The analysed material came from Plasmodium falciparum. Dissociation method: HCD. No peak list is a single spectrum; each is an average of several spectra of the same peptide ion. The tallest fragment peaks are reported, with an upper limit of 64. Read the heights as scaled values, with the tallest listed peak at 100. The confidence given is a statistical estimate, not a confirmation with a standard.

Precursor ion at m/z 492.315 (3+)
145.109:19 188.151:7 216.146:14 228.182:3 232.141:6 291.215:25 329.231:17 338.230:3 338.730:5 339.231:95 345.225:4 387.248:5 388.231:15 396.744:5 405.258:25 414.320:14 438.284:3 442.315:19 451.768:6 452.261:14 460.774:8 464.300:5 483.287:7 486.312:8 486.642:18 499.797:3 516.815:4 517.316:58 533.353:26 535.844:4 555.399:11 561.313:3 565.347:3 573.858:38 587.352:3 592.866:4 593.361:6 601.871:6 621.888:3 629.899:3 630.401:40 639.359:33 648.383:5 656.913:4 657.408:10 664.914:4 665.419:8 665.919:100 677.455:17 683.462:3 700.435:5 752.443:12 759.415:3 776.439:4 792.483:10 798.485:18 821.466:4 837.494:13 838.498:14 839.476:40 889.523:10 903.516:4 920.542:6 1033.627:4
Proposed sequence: (+144.10)-ALILQDK(+144.10)NK(+144.10) 0.99
Molecular formula: C58[13C]9H119N16[15N]3O17 | Theoretical neutral mass: 1473.9244 Da
Labelled peaks:
145.109 19 intact tag
188.151 7 a_1
216.146 14 b_1
228.182 3 unknown
232.141 6 unknown
291.215 25 y_1
329.231 17 b_2
338.230 3 unknown
338.730 5 unknown
339.231 95 y_3²⁺
345.225 4 unknown
387.248 5 y_2-H2O
388.231 15 y_2-NH3
396.744 5 y_4²⁺
405.258 25 y_2
414.320 14 a_3
438.284 3 unknown
442.315 19 b_3
451.768 6 y_5-H2O²⁺
452.261 14 y_5-NH3²⁺
460.774 8 y_5²⁺
464.300 5 unknown
483.287 7 unknown
486.312 8 prec-H2O³⁺
486.642 18 prec-NH3³⁺
499.797 3 unknown
516.815 4 unknown
517.316 58 y_6²⁺
533.353 26 unknown
535.844 4 b_7²⁺
555.399 11 b_4
561.313 3 unknown
565.347 3 y_7-NH3²⁺
573.858 38 y_7²⁺
587.352 3 unknown
592.866 4 b_8²⁺
593.361 6 b_8²⁺ M+1
601.871 6 unknown
621.888 3 y_8-NH3²⁺
629.899 3 unknown
630.401 40 y_8²⁺
639.359 33 unknown
648.383 5 unknown
656.913 4 unknown
657.408 10 unknown
664.914 4 unknown
665.419 8 unknown
665.919 100 unknown
677.455 17 y_3
683.462 3 b_5
700.435 5 unknown
752.443 12 unknown
759.415 3 unknown
776.439 4 unknown
792.483 10 y_4
798.485 18 b_6
821.466 4 unknown
837.494 13 unknown
838.498 14 unknown
839.476 40 unknown
889.523 10 unknown
903.516 4 y_5-NH3
920.542 6 y_5
1033.627 4 y_6